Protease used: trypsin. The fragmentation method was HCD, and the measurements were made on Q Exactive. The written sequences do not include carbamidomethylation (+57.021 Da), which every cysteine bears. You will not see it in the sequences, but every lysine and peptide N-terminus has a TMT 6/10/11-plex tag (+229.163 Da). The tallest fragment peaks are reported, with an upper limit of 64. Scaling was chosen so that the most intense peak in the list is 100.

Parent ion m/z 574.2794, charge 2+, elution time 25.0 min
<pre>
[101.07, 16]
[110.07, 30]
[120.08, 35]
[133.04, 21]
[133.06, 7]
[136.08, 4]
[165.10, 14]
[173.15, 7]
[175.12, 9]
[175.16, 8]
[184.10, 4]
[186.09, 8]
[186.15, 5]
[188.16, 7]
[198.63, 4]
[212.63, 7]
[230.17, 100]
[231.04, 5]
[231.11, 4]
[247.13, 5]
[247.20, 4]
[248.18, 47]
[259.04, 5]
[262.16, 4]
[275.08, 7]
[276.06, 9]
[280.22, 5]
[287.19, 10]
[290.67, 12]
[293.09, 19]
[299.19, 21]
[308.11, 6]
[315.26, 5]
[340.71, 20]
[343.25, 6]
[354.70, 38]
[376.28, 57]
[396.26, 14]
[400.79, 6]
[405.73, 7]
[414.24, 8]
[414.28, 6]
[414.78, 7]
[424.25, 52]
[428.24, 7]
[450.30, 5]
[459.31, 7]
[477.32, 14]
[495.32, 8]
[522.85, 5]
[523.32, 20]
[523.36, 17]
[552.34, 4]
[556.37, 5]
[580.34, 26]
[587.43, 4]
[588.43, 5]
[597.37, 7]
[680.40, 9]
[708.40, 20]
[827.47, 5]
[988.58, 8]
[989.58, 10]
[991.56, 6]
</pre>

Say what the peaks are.
mz,ion
133.06,y1
293.09,y2
287.19,b1
424.25,b2
523.32,b3
580.34,b4
290.67,b4^2
708.40,b5
354.70,b5^2
428.24,b6^2
275.08,y2-18
276.06,y2-17
396.26,a2
495.32,a3
552.34,a4
680.40,a5
101.07,imm Q
110.07,imm H
120.08,imm F
133.04,imm C(cam)
230.17,whole tag

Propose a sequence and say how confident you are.
GHVGQFCN [0.99]